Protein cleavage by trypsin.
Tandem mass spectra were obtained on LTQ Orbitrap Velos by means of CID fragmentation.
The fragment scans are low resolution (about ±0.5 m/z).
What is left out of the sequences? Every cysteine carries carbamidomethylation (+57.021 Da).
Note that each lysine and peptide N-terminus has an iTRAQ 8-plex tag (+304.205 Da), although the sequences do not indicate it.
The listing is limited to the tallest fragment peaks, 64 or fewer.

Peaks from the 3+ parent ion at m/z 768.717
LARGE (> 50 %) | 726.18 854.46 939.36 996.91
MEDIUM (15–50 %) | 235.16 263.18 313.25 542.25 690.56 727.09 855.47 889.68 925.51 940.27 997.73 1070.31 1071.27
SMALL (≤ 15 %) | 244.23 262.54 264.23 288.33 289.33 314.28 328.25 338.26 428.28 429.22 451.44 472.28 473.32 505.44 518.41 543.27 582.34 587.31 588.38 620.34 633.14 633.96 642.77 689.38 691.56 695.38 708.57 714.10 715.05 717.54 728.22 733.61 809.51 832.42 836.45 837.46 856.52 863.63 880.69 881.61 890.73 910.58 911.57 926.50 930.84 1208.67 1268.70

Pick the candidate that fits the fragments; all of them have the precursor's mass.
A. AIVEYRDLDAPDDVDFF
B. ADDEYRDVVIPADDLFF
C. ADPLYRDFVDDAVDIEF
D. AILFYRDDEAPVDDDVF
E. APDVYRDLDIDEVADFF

A
How many b and y ions match? 18 for A, 6 for B, 3 for C, 2 for D and 10 for E.

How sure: very strong
Fragment ions:
313.25  y2
428.28  y3
633.14  b8++
690.56  b9++
717.54  b4
726.18  b10++
836.45  y7-H2O
837.46  y7-H2O M+1
854.46  y7
855.47  y7 M+1
880.69  b5
881.61  b5 M+1
889.68  b13++
925.51  y8
926.50  y8 M+1
939.36  b14++
996.91  b15++
1070.31  b16++
1268.70  y11